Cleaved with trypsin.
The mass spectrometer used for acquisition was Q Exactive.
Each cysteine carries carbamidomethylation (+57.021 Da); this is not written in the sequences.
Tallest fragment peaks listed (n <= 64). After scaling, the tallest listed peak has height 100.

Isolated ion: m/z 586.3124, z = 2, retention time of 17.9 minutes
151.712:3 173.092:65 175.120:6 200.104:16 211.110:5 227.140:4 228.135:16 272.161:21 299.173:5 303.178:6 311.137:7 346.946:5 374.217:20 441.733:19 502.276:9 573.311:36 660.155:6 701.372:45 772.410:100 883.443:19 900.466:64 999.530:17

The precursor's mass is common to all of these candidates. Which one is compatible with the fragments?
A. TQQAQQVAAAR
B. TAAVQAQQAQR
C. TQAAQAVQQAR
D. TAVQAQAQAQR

D

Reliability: 0.99
Marked peaks:
* 173.092 = b_2
* 175.120 = y_1
* 200.104 = int QA
* 228.135 = int VQ
* 272.161 = b_3
* 299.173 = int AVQ
* 303.178 = y_2
* 374.217 = y_3
* 502.276 = y_4
* 573.311 = y_5
* 701.372 = y_6
* 772.410 = y_7
* 883.443 = y_8-NH3
* 900.466 = y_8
* 999.530 = y_9